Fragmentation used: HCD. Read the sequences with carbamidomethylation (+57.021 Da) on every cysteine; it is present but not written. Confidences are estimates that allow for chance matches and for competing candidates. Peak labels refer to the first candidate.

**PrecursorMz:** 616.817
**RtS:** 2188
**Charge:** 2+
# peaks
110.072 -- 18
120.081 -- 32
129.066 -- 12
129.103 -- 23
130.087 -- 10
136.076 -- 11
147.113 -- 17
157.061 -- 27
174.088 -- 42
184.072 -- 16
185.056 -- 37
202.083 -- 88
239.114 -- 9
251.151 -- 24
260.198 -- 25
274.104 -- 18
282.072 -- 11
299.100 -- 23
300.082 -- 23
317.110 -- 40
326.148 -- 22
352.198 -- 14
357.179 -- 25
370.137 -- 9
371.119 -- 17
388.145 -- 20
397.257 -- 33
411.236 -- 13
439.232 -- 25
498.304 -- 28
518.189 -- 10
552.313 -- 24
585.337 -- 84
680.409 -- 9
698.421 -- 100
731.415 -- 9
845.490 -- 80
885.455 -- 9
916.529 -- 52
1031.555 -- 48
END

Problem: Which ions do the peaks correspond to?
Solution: y1 +K (147.113), y2 +L (260.198), y3 +H (397.257), y4 +T (498.304), y5 +S (585.337), y6 +L (698.421), y7 +F (845.490), y8 +A (916.529), y9 +D (1031.555), b2 +NS (202.083), b3 +D (317.110), b4 +A (388.145), y1-H2O (129.103), y1-NH3 (130.087), y6-H2O (680.409), b2-H2O (184.072), b2-NH3 (185.056), b3-H2O (299.100), b3-NH3 (300.082), b4-H2O (370.137), b4-NH3 (371.119), b5-NH3 (518.189), a2 (174.088), int TH (239.114), int HL (251.151), int SDA (274.104), int STH (326.148), int THL (352.198), int LSTH (439.232), imm H (110.072), imm F (120.081)

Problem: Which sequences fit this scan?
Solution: NSDAFLSTHLK 0.99

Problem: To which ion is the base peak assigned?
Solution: For m/z 698.421, the assignment is y6: the last 6 residues (LSTHLK), charge 1+.

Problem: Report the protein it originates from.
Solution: C3a anaphylatoxin chemotactic receptor (C3AR1, Q16581), residues 285 to 295.

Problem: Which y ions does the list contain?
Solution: y1, y2, y3, y4, y5, y6, y7, y8 and y9.